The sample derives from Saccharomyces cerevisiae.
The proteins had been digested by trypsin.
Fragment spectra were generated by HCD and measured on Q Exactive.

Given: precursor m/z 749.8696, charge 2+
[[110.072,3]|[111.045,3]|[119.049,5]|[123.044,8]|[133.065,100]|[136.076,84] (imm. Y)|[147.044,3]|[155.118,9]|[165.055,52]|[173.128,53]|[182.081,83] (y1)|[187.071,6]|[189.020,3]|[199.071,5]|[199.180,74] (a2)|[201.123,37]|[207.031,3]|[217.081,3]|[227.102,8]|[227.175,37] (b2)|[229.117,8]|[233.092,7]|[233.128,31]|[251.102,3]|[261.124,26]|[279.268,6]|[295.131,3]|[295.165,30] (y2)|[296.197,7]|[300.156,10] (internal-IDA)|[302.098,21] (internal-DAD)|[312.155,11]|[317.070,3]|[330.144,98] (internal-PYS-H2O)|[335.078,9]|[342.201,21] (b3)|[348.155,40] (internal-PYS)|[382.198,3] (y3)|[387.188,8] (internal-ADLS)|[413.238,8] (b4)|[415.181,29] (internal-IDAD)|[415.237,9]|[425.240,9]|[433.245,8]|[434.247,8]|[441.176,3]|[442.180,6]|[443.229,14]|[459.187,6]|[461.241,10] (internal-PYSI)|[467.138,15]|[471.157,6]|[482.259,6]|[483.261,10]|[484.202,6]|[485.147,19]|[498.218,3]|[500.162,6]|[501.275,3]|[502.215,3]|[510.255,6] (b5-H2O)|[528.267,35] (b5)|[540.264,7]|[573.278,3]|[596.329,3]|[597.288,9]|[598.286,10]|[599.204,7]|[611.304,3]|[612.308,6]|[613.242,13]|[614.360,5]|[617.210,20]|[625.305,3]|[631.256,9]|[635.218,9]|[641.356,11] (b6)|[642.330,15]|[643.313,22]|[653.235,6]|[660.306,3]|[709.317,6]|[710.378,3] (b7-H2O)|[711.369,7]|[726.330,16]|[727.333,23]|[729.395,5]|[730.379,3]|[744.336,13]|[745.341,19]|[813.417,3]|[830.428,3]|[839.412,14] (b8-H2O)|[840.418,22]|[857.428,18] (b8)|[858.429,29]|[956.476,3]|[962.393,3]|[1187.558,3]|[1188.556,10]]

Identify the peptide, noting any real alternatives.
LIDADLSEPYSIY
ID confidence: 0.99

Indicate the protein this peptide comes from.
N-alpha-acetyltransferase 30 (MAK3, Q03503), residues 22 to 34.

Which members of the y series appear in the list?
y1, y2 and y3.

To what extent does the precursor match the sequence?
Calculated m/z: 749.8692; error: +0.5 ppm.